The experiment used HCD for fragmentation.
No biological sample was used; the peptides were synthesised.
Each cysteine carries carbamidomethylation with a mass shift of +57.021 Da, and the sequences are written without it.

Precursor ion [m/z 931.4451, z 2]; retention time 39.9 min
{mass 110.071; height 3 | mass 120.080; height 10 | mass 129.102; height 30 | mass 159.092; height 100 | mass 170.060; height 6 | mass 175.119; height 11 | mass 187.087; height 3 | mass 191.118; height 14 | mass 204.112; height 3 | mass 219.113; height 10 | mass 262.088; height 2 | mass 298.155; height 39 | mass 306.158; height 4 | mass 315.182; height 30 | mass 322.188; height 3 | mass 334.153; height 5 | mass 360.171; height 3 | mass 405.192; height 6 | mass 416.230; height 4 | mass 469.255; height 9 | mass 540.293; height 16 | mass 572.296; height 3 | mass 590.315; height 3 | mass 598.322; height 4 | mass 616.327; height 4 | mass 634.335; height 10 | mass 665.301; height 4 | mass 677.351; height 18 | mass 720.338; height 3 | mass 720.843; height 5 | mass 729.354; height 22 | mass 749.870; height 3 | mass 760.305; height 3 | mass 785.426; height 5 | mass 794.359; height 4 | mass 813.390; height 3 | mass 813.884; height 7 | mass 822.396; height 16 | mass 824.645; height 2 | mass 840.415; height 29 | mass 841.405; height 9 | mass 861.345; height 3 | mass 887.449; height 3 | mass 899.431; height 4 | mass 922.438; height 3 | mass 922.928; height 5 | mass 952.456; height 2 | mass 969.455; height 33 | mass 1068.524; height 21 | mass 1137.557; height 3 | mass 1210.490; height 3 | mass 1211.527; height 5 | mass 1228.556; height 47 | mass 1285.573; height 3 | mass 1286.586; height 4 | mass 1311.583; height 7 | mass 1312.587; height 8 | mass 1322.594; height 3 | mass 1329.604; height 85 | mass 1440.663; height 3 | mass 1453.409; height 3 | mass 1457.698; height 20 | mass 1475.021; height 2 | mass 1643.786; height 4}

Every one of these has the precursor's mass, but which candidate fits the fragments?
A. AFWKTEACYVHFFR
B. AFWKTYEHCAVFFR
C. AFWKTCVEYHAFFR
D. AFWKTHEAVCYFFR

Option C. In terms of matched b and y ions, the counts are 13 for A, 13 for B, 20 for C and 13 for D.

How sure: 0.99
Peak labels: Imm-H = 110.071, Imm-F = 120.080, Imm-W = 159.092, y1 = 175.119, a2 = 191.118, b2 = 219.113, internal TC = 262.088, internal FW-CO = 306.158, internal WK = 315.182, y2 = 322.188, internal FW = 334.153, b3 = 405.192, internal WKT = 416.230, y3 = 469.255, y4 = 540.293, b5-H2O = 616.327, b5 = 634.335, y10++ = 665.301, y5 = 677.351, y11-NH3++ = 720.843, y11++ = 729.354, b6 = 794.359, y12-H2O++ = 813.390, y12-NH3++ = 813.884, y12++ = 822.396, y6 = 840.415, precursor-H2O++ = 922.438, precursor-NH3++ = 922.928, y7 = 969.455, y8 = 1068.524, y9-NH3 = 1211.527, y9 = 1228.556, y10-H2O = 1311.583, y10-NH3 = 1312.587, b10 = 1322.594, y10 = 1329.604, y11-NH3 = 1440.663, y11 = 1457.698, y12 = 1643.786